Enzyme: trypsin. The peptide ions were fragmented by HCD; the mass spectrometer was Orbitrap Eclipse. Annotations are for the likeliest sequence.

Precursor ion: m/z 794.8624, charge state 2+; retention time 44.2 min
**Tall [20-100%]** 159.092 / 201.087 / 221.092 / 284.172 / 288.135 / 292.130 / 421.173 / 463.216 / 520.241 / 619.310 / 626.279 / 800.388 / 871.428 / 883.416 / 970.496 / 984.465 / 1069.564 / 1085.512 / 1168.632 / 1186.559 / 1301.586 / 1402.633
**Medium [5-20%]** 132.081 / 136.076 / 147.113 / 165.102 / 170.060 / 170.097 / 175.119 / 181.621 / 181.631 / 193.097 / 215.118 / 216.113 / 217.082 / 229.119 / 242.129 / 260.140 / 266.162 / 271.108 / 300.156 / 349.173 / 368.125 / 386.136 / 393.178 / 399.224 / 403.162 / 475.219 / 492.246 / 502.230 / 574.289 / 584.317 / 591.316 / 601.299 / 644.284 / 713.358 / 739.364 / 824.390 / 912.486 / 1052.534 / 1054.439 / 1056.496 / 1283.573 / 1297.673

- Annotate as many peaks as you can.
  147.11 → y1
349.17 → y3
463.22 → y4
626.28 → y5
739.36 → y6
883.42 → y8
984.47 → y9
1085.51 → y10
1186.56 → y11
1301.59 → y12
1402.63 → y13
288.14 → b2
403.16 → b3
1283.57 → y12-H2O
260.14 → a2
136.08 → imm. Y
159.09 → imm. W

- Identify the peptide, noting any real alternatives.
  WTDTTTSGIYNSDK
Probability: 0.99
Likely interfering peptide: GYAEVVVASENSVHK, charge 2, m/z 794.90; its peaks: b2 221.09, y2 284.17, b3 292.13, b4 421.17, b5 520.24, y5 584.32, b6 619.31, y6 713.36, y7 800.39, y8 871.43, y9 970.50, y10 1069.56, y11 1168.63, y12 1297.67